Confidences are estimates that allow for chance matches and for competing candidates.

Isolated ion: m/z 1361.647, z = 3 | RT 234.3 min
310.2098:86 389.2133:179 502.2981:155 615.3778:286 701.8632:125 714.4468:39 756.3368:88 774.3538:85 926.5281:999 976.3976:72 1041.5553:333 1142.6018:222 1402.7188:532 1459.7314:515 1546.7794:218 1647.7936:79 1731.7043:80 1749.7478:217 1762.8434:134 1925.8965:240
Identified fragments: 389.2133 y3 +DVR, 502.2981 y4 +I, 615.3778 y5 +I, 714.4468 y6 +V, 926.5281 y8 +PD, 1041.5553 y9 +D, 1142.6018 y10 +T, 1402.7188 y12 +PY, 701.8632 y12++, 1459.7314 y13 +G, 1546.7794 y14 +S, 1647.7936 y15 +T, 1762.8434 y16 +D, 1925.8965 y17 +Y, 774.3538 b7, 1749.7478 b17, 756.3368 b7-H2O, 1731.7043 b17-H2O, 310.2098 int(PVL)
Suggested sequence: EISLDDTPTDFGGESNAPVLVYDTSGPYTDPDVIIDVR (probable)
Mods: none; Chemical formula: C179H272N42O67; Calculated mass: 4081.9168 Da; Bond coverage: 15 of 37; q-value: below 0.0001; Precursor neutral mass: 4081.919 Da; Order not shown by the fragments: E1-T7, P8-A17, P18-V21, P27-Y28, P31-D32, D36-R38

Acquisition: The material is from Pseudomonas putida KT2440. Sample conditions: strain: PaW85 (KT2440 isogenic); material: whole cells; genotype: wild type; medium: M9 glucose + casamino acids; time: mid-log phase. Cleavage enzyme: trypsin. MS used: LTQ Orbitrap XL.